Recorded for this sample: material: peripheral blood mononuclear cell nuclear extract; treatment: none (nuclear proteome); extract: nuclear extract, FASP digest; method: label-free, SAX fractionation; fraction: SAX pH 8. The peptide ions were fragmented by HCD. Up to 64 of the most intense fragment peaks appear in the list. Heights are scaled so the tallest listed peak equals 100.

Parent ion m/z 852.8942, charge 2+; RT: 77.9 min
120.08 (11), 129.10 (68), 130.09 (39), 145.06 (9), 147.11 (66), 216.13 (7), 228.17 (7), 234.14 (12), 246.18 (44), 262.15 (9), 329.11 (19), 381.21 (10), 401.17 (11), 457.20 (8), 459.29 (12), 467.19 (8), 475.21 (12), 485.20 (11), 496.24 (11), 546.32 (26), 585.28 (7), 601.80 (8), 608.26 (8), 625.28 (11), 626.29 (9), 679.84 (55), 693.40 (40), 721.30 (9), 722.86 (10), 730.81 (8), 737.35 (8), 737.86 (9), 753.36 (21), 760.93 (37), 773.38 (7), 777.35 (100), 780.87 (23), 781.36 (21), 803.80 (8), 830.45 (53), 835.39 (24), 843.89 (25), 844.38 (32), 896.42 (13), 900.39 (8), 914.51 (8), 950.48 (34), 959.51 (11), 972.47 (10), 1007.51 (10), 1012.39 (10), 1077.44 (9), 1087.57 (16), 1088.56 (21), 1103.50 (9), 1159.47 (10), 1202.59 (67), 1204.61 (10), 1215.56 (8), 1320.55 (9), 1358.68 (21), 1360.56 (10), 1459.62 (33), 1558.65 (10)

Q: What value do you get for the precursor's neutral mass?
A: Using (m/z − 1.00728) × 2, the mass is 1703.774 Da.

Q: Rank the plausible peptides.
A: GSSN(+0.98)GVDQEHFSNVVK
Assignment confidence: confident

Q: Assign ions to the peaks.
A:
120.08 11 imm F
129.10 68 y1-H2O
130.09 39 y1-NH3
145.06 9 b2
147.11 66 y1
216.13 7 unknown
228.17 7 y2-H2O
234.14 12 unknown
246.18 44 y2
262.15 9 unknown
329.11 19 b4-H2O
381.21 10 unknown
401.17 11 unknown
457.20 8 unknown
459.29 12 y4
467.19 8 unknown
475.21 12 unknown
485.20 11 b6-H2O
496.24 11 unknown
546.32 26 y5
585.28 7 unknown
601.80 8 y10^2
608.26 8 unknown
625.28 11 unknown
626.29 9 unknown
679.84 55 y12^2
693.40 40 y6
721.30 9 b14-H2O^2
722.86 10 unknown
730.81 8 unknown
737.35 8 y13^2
737.86 9 y13^2 13C
753.36 21 unknown
760.93 37 unknown
773.38 7 unknown
777.35 100 unknown
780.87 23 y14^2
781.36 21 unknown
803.80 8 unknown
830.45 53 y7
835.39 24 unknown
843.89 25 prec-H2O^2
844.38 32 prec-NH3^2
896.42 13 unknown
900.39 8 unknown
914.51 8 unknown
950.48 34 unknown
959.51 11 y8
972.47 10 unknown
1007.51 10 unknown
1012.39 10 b10
1077.44 9 unknown
1087.57 16 y9
1088.56 21 unknown
1103.50 9 unknown
1159.47 10 b11
1202.59 67 y10
1204.61 10 unknown
1215.56 8 unknown
1320.55 9 unknown
1358.68 21 y12
1360.56 10 b13
1459.62 33 b14
1558.65 10 b15

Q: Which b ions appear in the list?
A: b2, b10, b11, b13, b14 and b15.

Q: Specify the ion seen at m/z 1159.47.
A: The peak at m/z 1159.47 comes from b11, that is, the first 11 residues (GSSNGVDQEHF), charge 1+.

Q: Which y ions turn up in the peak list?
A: y1, y2, y4, y5, y6, y7, y8, y9, y10, y12, y13 and y14.

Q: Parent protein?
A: Tropomodulin-3 (TMOD3, Q9NYL9), residues 154 to 169.